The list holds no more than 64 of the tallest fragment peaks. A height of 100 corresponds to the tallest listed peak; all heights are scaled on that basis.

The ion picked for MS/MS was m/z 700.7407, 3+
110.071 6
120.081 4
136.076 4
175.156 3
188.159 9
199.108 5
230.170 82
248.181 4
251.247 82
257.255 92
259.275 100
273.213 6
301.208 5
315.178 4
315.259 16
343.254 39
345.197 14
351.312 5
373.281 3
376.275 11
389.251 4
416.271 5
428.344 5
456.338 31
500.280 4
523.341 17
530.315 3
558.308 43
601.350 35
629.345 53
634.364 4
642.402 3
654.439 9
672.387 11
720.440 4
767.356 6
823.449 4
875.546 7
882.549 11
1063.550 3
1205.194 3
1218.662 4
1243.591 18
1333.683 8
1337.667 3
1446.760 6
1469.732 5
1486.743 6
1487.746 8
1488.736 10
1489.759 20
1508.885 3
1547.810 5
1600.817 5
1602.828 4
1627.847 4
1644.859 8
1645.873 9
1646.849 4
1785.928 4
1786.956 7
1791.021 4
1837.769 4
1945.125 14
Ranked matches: {"[TMT6plex]-LLPTLDNNDK[TMT6plex]ETLR": "99%"}
Mods: a TMT 6/10/11-plex tag on the N-terminus and a TMT 6/10/11-plex tag on K10; Formula: C86[13C]8H160N22[15N]2O29; Error: +0.5 ppm; Matched intensity: 27%; Cleavages seen: 8 of 13; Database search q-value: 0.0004; Precursor neutral mass: 2099.200 Da
Peak assignments: 389.251 y3, 875.546 y5, 1218.662 y8, 1333.683 y9, 1446.760 y10, 1547.810 y11, 1644.859 y12, 343.254 b1, 456.338 b2, 654.439 b4, 882.549 b6, 500.280 y4-H2O, 1627.847 y12-NH3, 315.259 a1, 428.344 a2, 230.170 tag ion, 1645.873 y12 13C

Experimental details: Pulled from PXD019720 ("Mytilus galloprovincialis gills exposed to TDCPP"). The sample under study is from Mytilus galloprovincialis. Sample conditions: run type: fraction series; material: gills; mixed conditions: control, solvent control (acetone) and TDCPP 10 µg/L at 7 and 28 days; extract: high pH reversed-phase peptide fraction; fraction: fraction 5. Proteolysis: trypsin. The measurements were made on LTQ Orbitrap Elite.